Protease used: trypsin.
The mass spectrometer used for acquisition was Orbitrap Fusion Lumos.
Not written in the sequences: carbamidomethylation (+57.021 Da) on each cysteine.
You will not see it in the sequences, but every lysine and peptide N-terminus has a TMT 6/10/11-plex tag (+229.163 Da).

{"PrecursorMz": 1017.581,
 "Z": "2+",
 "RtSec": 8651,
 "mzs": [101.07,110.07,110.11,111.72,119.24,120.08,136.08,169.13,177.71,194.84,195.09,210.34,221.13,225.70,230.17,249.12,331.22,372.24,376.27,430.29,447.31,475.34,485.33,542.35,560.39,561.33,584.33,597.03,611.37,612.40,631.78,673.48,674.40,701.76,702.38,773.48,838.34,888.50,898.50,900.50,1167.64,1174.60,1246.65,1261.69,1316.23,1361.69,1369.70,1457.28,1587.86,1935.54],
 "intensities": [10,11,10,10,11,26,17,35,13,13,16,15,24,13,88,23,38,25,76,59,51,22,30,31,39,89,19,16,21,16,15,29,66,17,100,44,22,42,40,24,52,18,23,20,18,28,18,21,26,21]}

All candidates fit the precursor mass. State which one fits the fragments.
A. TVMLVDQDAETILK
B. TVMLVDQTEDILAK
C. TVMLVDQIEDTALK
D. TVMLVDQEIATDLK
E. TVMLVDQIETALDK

B (TVMLVDQTEDILAK). Matched b and y ions: 8 for A, 14 for B, 9 for C, 8 for D and 8 for E.

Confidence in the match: 99%
Peaks accounted for:
Q immonium	101.07
tag ion	230.17
b1	331.22
y1	376.27
b2	430.29
y2	447.31
y3	560.39
b3	561.33
y4	673.48
b4	674.40
b5	773.48
b6	888.50
b9	1246.65
y9	1261.69
b10	1361.69
b12	1587.86